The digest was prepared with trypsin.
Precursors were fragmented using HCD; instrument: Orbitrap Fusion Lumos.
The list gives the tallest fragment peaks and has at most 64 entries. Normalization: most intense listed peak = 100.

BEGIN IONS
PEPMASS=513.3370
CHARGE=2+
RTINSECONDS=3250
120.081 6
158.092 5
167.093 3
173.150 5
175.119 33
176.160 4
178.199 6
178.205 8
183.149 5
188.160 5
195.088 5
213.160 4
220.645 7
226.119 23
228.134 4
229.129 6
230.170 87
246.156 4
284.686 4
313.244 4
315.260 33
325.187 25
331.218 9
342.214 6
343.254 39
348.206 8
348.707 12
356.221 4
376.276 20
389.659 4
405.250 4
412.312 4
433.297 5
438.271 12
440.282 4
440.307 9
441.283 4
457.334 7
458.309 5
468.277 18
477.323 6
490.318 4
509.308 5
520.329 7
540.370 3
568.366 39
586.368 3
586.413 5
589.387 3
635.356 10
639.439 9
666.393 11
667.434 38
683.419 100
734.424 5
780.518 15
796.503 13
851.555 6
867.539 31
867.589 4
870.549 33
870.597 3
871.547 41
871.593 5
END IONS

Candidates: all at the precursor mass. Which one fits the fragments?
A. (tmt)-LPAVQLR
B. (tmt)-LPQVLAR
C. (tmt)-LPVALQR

It is B, (tmt)-LPQVLAR. Tally of matched b and y ions: 7 for A, 12 for B and 7 for C.

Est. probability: 0.99
Peaks accounted for: y6 683.419 | intact tag 230.170 | b1 343.254 | b3 568.366 | b4 667.434 | y1 175.119 | a1 315.260 | internal PQV 325.187 | internal PQ 226.119 | b5 780.518 | internal PQVL 438.271 | y6-17 666.393 | a4 639.439 | b2 440.307 | y6^2 342.214 | y2-17 229.129 | b6 851.555 | y1-17 158.092 | y4 458.309 | internal PQVLA 509.308 | a2 412.312 | y4-17 441.283 | y2 246.156 | internal VL 213.160 | internal QV 228.134 | y5 586.368 | a3 540.370